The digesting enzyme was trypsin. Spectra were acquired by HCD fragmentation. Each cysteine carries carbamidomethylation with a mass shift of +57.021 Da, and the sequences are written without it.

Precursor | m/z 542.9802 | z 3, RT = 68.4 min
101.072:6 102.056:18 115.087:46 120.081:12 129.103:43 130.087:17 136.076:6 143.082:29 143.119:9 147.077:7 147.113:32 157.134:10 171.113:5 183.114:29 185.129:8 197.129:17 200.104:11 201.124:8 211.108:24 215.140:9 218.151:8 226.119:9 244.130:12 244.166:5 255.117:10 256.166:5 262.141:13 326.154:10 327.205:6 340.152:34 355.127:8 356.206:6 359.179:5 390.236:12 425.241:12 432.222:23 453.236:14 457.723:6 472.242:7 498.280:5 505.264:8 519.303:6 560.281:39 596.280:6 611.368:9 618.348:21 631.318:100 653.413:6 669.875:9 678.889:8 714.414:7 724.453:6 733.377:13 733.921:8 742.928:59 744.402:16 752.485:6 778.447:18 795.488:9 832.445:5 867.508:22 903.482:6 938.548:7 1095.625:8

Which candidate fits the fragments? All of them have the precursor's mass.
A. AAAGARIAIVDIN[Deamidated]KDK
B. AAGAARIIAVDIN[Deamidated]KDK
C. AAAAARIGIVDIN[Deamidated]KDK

B
Matched b and y ions per candidate: 14 for A, 17 for B and 11 for C.

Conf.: 0.99
Ions assigned:
115.087,a2
129.103,y1-H2O
130.087,y1-NH3
143.082,b2
147.113,y1
200.104,b3
244.130,y2-H2O
262.141,y2
356.206,internal-GAAR
390.236,y3
472.242,internal-DIN[Deamidated]K
498.280,b6
505.264,y4
519.303,y15³⁺
611.368,b7
618.348,y5
714.414,y13²⁺
724.453,b8
733.377,y6
733.921,y14-H2O²⁺
742.928,y14²⁺
778.447,y15²⁺
795.488,b9
832.445,y7
903.482,y8